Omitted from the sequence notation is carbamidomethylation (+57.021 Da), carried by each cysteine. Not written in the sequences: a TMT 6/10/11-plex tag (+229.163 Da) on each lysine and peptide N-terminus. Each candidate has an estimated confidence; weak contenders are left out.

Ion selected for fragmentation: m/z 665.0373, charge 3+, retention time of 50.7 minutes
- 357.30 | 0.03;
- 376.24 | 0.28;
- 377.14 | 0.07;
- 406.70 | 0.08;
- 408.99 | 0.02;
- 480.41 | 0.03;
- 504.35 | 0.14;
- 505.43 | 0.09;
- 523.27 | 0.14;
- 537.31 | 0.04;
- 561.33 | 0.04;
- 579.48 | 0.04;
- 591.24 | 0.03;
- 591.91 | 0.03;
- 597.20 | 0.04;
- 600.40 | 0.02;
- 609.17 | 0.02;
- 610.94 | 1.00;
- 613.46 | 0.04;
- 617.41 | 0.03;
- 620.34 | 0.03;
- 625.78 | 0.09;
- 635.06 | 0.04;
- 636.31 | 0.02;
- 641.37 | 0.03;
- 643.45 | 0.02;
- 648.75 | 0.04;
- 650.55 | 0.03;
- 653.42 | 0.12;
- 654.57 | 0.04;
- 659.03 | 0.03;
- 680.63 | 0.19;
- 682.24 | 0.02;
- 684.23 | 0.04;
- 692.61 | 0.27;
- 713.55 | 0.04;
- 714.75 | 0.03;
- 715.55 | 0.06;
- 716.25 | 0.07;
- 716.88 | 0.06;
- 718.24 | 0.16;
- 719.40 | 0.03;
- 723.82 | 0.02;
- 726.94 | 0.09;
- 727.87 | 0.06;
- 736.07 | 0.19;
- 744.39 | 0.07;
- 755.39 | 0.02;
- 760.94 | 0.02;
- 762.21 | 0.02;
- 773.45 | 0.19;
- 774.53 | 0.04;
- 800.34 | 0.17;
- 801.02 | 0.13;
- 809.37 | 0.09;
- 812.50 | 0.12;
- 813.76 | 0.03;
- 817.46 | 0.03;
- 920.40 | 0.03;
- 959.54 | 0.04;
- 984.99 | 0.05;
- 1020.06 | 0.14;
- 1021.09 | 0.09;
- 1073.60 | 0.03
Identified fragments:
- y1, 376.24
- y2, 523.27
- y4, 773.45
- y5, 920.40
- b4, 600.40
- b5, 713.55
- b6, 812.50
- b7, 959.54
- b8, 1073.60
- b9++, 610.94
- b10++, 692.61
- b11++, 736.07
- b12++, 809.37
- y4-H2O, 755.39
- b11-H2O++, 726.94
- b12-H2O++, 800.34
- y1 13C, 377.14
- y4 13C, 774.53
Proposed peptide: GGQQLVFNFYSFK (prob. 0.90)
PTMs: only the fixed ones | Theoretical neutral mass: 1992.0875 Da | Bonds covered: 9 of 12 | Neutral mass: 1992.090 Da

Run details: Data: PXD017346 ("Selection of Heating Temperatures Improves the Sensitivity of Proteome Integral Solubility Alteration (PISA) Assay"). Sample source (organism): Homo sapiens. Sample conditions: material: cell line lysate. Digestion protease: trypsin. Fragment spectra were generated by CID and measured on Orbitrap Fusion. MS2 resolution: low (0.5 m/z tolerance).